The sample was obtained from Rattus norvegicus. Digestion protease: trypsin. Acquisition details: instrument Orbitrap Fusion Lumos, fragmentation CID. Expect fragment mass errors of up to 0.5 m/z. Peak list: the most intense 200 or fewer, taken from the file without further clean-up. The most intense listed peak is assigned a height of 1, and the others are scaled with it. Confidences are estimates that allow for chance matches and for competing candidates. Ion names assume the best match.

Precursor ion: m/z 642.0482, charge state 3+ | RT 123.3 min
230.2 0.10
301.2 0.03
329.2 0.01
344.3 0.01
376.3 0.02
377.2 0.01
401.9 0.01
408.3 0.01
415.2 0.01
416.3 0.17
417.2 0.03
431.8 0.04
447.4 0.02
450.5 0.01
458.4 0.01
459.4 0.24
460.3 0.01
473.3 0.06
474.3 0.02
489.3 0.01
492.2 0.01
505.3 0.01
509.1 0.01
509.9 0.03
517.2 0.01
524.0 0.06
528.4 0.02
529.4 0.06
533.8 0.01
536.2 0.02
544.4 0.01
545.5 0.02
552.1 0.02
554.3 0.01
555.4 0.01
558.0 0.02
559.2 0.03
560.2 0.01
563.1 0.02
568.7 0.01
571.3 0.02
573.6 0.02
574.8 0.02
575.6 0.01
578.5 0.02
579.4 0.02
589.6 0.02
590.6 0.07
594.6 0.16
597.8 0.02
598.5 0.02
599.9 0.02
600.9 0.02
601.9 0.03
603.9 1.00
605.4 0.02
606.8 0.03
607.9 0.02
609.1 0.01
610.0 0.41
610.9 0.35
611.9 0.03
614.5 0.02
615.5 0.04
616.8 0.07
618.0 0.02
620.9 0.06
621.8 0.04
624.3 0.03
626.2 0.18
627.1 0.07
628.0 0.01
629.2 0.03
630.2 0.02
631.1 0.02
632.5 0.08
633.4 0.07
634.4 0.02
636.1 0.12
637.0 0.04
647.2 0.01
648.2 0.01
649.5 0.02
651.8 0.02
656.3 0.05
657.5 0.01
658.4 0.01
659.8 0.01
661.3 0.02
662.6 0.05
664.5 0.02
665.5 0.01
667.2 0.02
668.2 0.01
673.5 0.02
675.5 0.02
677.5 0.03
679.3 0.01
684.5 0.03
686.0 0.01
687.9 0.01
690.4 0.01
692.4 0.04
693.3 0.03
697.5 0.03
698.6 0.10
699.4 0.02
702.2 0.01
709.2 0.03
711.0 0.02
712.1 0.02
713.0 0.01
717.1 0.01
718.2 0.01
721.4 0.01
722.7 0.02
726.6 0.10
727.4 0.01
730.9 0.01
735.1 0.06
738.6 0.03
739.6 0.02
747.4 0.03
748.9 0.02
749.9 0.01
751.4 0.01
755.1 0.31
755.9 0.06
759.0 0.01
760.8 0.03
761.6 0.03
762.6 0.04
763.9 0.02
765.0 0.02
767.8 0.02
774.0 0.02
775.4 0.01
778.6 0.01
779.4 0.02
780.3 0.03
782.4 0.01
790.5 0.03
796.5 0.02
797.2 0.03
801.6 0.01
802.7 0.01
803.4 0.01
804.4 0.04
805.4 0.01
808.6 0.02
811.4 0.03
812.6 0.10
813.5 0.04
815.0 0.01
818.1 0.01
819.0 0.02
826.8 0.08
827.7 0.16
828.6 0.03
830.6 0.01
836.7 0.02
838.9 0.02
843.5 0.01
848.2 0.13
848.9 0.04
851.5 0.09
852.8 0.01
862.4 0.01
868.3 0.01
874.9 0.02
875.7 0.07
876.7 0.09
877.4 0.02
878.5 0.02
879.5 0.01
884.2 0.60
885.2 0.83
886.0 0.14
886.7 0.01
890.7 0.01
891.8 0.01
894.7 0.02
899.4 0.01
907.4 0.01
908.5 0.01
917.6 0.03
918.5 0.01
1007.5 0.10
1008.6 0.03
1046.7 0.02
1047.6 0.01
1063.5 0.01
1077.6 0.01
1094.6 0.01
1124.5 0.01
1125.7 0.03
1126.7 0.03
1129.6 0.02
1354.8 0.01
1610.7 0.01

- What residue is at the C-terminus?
  Proline [P].

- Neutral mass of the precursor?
  Multiplying (m/z − 1.00728) by 3 gives a neutral mass of 1923.123 Da.

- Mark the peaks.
  473.3 y(2) +K(tmt)P; 917.6 y(4) +SK(tmt); 459.4 y(4)(2+); 524.0 y(5)(2+) +E; 573.6 y(6)(2+) +V; 698.6 y(8)(2+) +YS; 755.1 y(9)(2+) +L; 301.2 b(1) +(tmt)-A; 416.3 b(2) +D; 529.4 b(3) +L; 692.4 b(4) +Y; 779.4 b(5) +S; 1007.5 b(7) +VE; 726.6 b(9)(2+) +SK(tmt); 603.9 b(10)(3+) +K(tmt); 812.6 y(10)(2+) or y(3)-18; 636.1 prec-18(3+); 417.2 b(2) M+1; 474.3 y(2) M+1; 918.5 y(4) M+1; 1008.6 b(7) M+1

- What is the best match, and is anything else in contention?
  (tmt)-ADLYSVESK(tmt)K(tmt)P
Certainty: very strong